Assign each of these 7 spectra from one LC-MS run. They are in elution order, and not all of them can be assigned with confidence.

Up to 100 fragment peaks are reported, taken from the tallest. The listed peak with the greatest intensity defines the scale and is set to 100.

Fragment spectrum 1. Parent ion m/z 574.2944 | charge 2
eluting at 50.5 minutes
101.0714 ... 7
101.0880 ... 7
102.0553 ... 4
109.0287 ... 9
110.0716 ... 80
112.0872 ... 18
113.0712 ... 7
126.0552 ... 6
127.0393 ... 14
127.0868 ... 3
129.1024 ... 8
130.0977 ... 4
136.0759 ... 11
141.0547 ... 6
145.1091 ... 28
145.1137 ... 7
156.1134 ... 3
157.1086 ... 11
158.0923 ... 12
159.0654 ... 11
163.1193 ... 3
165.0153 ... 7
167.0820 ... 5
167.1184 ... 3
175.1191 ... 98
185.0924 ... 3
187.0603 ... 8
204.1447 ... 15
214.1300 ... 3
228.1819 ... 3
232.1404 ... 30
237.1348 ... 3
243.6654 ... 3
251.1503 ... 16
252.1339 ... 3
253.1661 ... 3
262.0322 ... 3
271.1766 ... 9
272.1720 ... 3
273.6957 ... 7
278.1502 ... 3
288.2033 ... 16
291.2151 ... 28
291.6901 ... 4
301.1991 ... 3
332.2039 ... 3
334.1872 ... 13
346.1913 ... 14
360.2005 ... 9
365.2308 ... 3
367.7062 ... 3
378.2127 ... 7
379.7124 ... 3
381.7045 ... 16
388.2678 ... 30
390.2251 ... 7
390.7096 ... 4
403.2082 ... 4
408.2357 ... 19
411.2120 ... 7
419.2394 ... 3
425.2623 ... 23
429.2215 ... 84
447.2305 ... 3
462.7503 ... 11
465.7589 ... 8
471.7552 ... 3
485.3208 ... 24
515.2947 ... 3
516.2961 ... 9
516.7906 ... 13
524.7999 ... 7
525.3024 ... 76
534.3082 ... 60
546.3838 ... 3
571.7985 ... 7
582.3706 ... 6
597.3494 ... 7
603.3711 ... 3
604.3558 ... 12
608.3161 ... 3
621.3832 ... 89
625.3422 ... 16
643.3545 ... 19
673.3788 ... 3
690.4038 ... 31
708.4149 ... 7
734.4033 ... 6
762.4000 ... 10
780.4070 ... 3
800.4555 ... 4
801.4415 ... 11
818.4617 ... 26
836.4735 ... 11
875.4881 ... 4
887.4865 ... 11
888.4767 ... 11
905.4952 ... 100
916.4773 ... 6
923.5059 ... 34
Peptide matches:
- [iTRAQ4plex]-SQS[Phospho]PVHLR [near certain, 98%]
Cleavages seen: 6 of 7
Precursor neutral mass: 1146.574 Da
Fragment annotation:
- 101.0714: imm. Q
- 110.0716: imm. H
- 112.0872: imm. R-NH3
- 145.1091: tag ion
- 157.1086: y1-H2O
- 158.0923: y1-NH3
- 175.1191: y1
- 204.1447: a1
- 232.1404: b1
- 237.1348: int(VH)
- 251.1503: int(HL)
- 271.1766: y2-NH3
- 288.2033: y2
- 332.2039: a2
- 334.1872: int(PVH)
- 360.2005: b2
- 381.7045: b6-H3PO4++
- 408.2357: y3-NH3
- 425.2623: y3
- 429.2215: b3-H3PO4
- 525.3024: precursor-H3PO4++
- 604.3558: y5-NH3
- 621.3832: y5
- 625.3422: b5-H3PO4
- 690.4038: y6-H3PO4
- 762.4000: b6-H3PO4
- 818.4617: y7-H3PO4
- 875.4881: b7-H3PO4

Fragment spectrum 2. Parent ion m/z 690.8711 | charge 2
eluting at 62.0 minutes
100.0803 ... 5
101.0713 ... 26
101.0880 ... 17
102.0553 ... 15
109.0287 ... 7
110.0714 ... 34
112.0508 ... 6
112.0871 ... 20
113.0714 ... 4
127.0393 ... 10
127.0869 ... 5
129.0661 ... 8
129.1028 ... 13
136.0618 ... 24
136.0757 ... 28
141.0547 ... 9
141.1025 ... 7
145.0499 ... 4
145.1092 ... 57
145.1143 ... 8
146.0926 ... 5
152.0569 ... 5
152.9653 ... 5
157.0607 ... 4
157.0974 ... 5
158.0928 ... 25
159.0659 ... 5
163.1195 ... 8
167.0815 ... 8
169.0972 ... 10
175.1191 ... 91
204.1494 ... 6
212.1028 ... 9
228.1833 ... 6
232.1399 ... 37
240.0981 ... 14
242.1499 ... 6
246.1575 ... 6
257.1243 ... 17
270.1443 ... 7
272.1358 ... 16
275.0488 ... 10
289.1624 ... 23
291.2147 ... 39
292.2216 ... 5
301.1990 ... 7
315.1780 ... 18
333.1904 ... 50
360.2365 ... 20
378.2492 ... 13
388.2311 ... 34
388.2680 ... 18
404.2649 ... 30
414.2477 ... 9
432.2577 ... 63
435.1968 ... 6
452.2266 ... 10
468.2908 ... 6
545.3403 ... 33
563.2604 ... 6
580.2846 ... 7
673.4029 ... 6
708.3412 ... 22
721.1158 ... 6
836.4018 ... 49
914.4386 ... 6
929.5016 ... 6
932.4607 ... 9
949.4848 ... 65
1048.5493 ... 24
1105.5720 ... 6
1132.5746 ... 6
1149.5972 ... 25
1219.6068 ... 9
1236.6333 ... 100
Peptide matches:
- [iTRAQ4plex]-STVLQQQYNR [near certain, 99%]
Cleavages seen: 9 of 9
Precursor neutral mass: 1379.728 Da
Fragment annotation:
- 101.0713: imm. Q
- 112.0871: imm. R-NH3
- 136.0757: imm. Y
- 145.1092: tag ion
- 158.0928: y1-NH3
- 175.1191: y1
- 204.1494: a1
- 232.1399: b1
- 242.1499: int(LQ)
- 257.1243: int(QQ)
- 272.1358: y2-NH3
- 289.1624: y2
- 315.1780: b2-H2O
- 333.1904: b2
- 404.2649: a3
- 414.2477: b3-H2O
- 432.2577: b3
- 435.1968: y3-NH3
- 452.2266: y3
- 545.3403: b4
- 563.2604: y4-NH3
- 580.2846: y4
- 673.4029: b5
- 708.3412: y5
- 836.4018: y6
- 932.4607: y7-NH3
- 949.4848: y7
- 1048.5493: y8
- 1132.5746: y9-NH3
- 1149.5972: y9

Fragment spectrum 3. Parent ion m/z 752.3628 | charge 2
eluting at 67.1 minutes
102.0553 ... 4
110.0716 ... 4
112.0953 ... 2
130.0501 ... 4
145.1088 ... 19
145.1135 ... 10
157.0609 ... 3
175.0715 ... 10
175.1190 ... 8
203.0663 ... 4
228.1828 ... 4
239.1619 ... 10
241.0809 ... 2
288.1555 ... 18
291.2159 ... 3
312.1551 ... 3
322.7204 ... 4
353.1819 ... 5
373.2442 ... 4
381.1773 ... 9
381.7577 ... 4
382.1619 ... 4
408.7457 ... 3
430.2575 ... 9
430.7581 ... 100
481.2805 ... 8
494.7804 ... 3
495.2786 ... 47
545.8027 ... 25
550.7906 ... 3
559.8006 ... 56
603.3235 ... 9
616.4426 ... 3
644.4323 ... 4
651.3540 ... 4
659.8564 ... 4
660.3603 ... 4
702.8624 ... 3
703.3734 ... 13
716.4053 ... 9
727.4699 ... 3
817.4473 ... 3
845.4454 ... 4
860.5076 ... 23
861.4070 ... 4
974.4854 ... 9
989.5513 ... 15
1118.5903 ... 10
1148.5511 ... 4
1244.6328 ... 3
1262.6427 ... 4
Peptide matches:
- [iTRAQ4plex]-LNK[iTRAQ4plex]TDEEISS[Phospho] [likely, 65%]
- [iTRAQ4plex]-LNK[iTRAQ4plex]TDEEIS[Phospho]S [long shot, 35%]
Precursor neutral mass: 1502.711 Da
Fragment annotation under the best match:
- 102.0553: imm. E
- 145.1088: tag ion
- 175.0715: y2-H3PO4
- 288.1555: y3-H3PO4
- 430.7581: b5++
- 495.2786: b6++
- 550.7906: b7-H2O++
- 559.8006: b7++
- 603.3235: int(NK[iTRAQ4plex]TD)
- 616.4426: a3
- 644.4323: b3
- 659.8564: b9++
- 660.3603: b9++ 13C
- 703.3734: precursor-H3PO4++
- 727.4699: b4-H2O
- 860.5076: b5
- 989.5513: b6
- 1118.5903: b7
- 1148.5511: y9-H3PO4

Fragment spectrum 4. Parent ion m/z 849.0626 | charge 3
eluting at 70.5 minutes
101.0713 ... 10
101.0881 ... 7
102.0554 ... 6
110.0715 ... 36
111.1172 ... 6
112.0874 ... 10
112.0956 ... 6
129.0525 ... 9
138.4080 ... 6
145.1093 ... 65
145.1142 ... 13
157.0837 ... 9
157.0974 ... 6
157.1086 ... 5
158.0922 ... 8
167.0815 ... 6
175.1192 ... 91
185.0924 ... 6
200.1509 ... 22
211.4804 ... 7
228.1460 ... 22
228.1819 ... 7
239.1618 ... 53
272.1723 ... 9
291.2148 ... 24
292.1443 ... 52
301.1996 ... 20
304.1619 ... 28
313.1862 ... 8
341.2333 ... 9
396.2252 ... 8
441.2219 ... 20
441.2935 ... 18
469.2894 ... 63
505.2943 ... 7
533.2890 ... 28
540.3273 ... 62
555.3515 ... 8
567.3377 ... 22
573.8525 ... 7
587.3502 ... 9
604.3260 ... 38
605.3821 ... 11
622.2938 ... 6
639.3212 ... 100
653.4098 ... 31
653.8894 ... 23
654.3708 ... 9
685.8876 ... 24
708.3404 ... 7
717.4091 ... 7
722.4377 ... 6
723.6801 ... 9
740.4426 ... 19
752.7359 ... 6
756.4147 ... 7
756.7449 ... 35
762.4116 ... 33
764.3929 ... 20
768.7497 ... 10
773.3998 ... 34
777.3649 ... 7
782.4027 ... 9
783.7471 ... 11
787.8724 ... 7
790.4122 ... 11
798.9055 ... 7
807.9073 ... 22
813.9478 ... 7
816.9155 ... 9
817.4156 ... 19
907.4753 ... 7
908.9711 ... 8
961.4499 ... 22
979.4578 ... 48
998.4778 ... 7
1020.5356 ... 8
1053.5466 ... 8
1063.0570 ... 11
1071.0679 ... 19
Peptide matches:
- [iTRAQ4plex]-M[Oxidation]LQAIS[Phospho]PK[iTRAQ4plex]QSPSSS[Phospho]PTHER [toss-up, 60%]
- [iTRAQ4plex]-M[Oxidation]LQAISPK[iTRAQ4plex]QS[Phospho]PSSS[Phospho]PTHER [long shot, 30%]
Precursor neutral mass: 2544.166 Da
Fragment annotation under the best match:
- 101.0713: imm. Q
- 102.0554: imm. E
- 110.0715: imm. H
- 112.0874: imm. R-NH3
- 145.1093: tag ion
- 157.1086: y1-H2O
- 158.0922: y1-NH3
- 175.1192: y1
- 292.1443: b1
- 304.1619: y2
- 313.1862: int(LQA)
- 341.2333: b2-CH4SO
- 441.2219: y3
- 469.2894: b3-CH4SO
- 505.2943: a3
- 533.2890: b3
- 540.3273: b4-CH4SO
- 604.3260: b4
- 622.2938: y5-NH3
- 639.3212: y5
- 653.4098: b5-CH4SO
- 685.8876: b10-H3PO4++
- 708.3404: y6-H3PO4
- 717.4091: b5
- 782.4027: y13-H3PO4++
- 979.4578: y9-H3PO4

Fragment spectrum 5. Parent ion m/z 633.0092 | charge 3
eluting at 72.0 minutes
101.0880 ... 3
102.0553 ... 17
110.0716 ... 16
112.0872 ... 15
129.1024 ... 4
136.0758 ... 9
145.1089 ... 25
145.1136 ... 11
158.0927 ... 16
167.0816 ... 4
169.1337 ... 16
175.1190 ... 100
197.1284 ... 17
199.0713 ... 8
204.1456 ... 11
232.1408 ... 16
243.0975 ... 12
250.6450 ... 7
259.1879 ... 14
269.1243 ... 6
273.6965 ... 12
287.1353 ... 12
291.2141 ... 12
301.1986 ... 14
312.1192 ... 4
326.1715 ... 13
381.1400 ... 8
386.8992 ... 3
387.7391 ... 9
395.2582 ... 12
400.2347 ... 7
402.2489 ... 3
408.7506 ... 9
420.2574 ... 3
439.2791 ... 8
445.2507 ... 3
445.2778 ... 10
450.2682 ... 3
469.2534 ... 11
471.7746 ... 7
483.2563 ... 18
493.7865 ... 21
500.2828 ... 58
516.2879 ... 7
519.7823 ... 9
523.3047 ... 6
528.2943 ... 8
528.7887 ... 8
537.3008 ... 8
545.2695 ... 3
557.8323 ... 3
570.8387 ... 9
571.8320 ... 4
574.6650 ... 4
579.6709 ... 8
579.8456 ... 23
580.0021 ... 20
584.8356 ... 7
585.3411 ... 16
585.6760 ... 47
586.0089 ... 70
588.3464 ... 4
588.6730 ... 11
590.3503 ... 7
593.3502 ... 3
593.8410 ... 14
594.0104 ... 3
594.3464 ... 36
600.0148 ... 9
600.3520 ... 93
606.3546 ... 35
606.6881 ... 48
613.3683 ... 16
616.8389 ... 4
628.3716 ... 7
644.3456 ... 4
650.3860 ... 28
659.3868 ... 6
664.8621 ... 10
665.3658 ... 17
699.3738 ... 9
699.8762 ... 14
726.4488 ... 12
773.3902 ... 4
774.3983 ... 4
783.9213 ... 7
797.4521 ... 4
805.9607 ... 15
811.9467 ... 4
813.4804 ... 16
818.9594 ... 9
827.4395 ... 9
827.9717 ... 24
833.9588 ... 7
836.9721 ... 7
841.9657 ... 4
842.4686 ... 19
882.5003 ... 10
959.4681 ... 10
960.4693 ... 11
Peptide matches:
- [iTRAQ4plex]-EK[iTRAQ4plex]NRTS[Phospho]SIIPVER [toss-up, 55%]
- [iTRAQ4plex]-EK[iTRAQ4plex]NRT[Phospho]SSIIPVER [toss-up, 45%]
Precursor neutral mass: 1896.006 Da
Fragment annotation under the best match:
- 102.0553: imm. E
- 112.0872: imm. R-NH3
- 145.1089: tag ion
- 158.0927: y1-NH3
- 175.1190: y1
- 250.6450: y4++
- 287.1353: y2-NH3
- 326.1715: int(PVE)
- 400.2347: b4-NH3++
- 408.7506: b4++
- 450.2682: b5-H2O++
- 483.2563: y4-NH3
- 493.7865: b6-H3PO4++
- 500.2828: y4
- 537.3008: b7-H3PO4++
- 593.8410: b8-H3PO4++
- 600.3520: precursor-H3PO4+++
- 613.3683: y5
- 650.3860: b9-H3PO4++
- 699.3738: b9++
- 699.8762: b9++ 13C
- 726.4488: y6
- 813.4804: y7
- 882.5003: y8-H3PO4

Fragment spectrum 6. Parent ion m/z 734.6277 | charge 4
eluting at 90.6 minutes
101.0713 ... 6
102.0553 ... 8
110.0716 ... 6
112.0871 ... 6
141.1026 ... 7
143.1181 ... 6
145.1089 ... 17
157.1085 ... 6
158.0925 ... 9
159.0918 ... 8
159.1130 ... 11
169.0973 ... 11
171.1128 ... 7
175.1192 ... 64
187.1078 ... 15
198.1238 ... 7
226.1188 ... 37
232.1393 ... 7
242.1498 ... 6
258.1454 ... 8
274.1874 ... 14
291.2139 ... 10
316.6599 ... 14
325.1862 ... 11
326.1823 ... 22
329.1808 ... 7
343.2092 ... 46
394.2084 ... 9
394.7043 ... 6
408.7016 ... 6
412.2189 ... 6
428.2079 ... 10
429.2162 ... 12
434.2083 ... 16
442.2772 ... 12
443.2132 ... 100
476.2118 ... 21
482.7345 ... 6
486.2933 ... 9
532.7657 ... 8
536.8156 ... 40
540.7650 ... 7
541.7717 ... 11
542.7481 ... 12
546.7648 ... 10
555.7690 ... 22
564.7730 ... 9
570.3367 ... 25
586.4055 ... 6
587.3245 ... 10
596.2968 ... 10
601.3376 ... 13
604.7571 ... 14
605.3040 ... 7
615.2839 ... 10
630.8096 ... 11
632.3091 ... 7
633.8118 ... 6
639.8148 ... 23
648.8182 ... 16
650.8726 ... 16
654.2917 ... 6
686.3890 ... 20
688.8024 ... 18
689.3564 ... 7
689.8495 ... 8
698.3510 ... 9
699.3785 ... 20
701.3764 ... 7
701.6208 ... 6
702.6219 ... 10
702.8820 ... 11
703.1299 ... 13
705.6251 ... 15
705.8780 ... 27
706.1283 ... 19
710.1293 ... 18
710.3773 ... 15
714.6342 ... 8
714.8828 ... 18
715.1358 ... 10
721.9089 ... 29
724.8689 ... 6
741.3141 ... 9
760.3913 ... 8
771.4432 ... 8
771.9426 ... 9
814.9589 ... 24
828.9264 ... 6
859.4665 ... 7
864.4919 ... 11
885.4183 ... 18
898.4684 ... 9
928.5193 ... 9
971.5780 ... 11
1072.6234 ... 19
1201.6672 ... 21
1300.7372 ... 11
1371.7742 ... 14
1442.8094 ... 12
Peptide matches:
- [iTRAQ4plex]-SEDRPSS[Phospho]PQVSVAAVETK[iTRAQ4plex]EQVPAR [very likely, 95%]
Cleavages seen: 19 of 23
Precursor neutral mass: 2934.482 Da
Fragment annotation:
- 101.0713: imm. Q
- 102.0553: imm. E
- 112.0871: imm. R-NH3
- 141.1026: int(PA-CO)
- 143.1181: int(VA-CO)
- 145.1089: tag ion
- 157.1085: y1-H2O
- 158.0925: y1-NH3
- 159.1130: int(VS-CO)
- 169.0973: int(PA)
- 171.1128: int(VA)
- 175.1192: y1
- 187.1078: int(VS)
- 198.1238: int(PQ-CO)
- 226.1188: int(PQ)
- 232.1393: b1
- 242.1498: int(VAA)
- 258.1454: int(SVA)
- 316.6599: b4++
- 325.1862: int(PQV)
- 326.1823: y3-NH3
- 329.1808: int(SVAA)
- 343.2092: y3
- 408.7016: b6++
- 412.2189: int(PQVS)
- 442.2772: y4
- 443.2132: b7-H3PO4++
- 476.2118: b3
- 486.2933: y7++
- 536.8156: y8++
- 555.7690: b9-H3PO4++
- 570.3367: y5
- 601.3376: y9++
- 604.7571: b9++
- 605.3040: b10-H3PO4++
- 615.2839: b4-NH3
- 632.3091: b4
- 648.8182: b11-H3PO4++
- 650.8726: y10++
- 654.2917: b10++
- 686.3890: y11++
- 688.8024: b11-H2O++
- 698.3510: b12-H3PO4++
- 699.3785: y6
- 710.1293: precursor-H3PO4++++
- 710.3773: precursor-H3PO4++++ 13C
- 721.9089: y12++
- 771.4432: y13++
- 771.9426: y13++ 13C
- 814.9589: y14++
- 864.4919: y15++
- 885.4183: b7-H3PO4
- 928.5193: y16++
- 971.5780: y7
- 1072.6234: y8
- 1201.6672: y9
- 1300.7372: y10
- 1371.7742: y11
- 1442.8094: y12

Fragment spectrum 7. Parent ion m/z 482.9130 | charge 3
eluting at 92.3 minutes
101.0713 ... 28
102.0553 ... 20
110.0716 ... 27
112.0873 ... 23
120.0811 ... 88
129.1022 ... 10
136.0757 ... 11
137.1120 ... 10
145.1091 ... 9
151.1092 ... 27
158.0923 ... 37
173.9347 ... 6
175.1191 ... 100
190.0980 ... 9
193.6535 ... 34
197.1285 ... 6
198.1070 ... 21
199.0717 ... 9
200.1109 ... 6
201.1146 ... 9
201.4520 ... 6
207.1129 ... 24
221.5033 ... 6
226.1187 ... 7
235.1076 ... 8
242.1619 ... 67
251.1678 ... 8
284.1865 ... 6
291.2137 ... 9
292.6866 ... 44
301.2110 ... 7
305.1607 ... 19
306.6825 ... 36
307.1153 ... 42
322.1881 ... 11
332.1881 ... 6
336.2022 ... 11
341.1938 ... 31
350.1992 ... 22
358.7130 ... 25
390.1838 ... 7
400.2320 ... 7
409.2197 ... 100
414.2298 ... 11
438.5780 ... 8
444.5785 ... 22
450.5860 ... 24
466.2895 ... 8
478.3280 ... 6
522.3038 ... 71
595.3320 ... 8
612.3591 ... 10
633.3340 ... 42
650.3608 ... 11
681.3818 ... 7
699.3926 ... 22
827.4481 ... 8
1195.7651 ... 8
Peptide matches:
- [iTRAQ4plex]-RLS[Phospho]ESQLSFR [very likely, 95%]
Cleavages seen: 6 of 9
Precursor neutral mass: 1445.717 Da
Fragment annotation:
- 101.0713: imm. Q
- 102.0553: imm. E
- 112.0873: imm. R-NH3
- 120.0811: imm. F
- 145.1091: tag ion
- 151.1092: b1++
- 158.0923: y1-NH3
- 175.1191: y1
- 207.1129: int(SF-CO)
- 235.1076: int(SF)
- 242.1619: b3-H3PO4++
- 301.2110: b1
- 305.1607: y2-NH3
- 306.6825: b4-H3PO4++
- 322.1881: y2
- 350.1992: b5-H3PO4++
- 390.1838: b5-H2O++
- 409.2197: y3
- 414.2298: b6-H3PO4++
- 522.3038: y4
- 612.3591: b4-H3PO4
- 633.3340: y5-NH3
- 650.3608: y5
- 699.3926: b5-H3PO4
- 827.4481: b6-H3PO4

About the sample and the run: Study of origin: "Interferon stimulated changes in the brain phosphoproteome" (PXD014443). Sample source (organism): Mus musculus. The sample: material: primary astrocytes; extract: singly phosphorylated peptides; fraction: 2. Peptides were produced with trypsin as the protease. Which instrument? Q Exactive.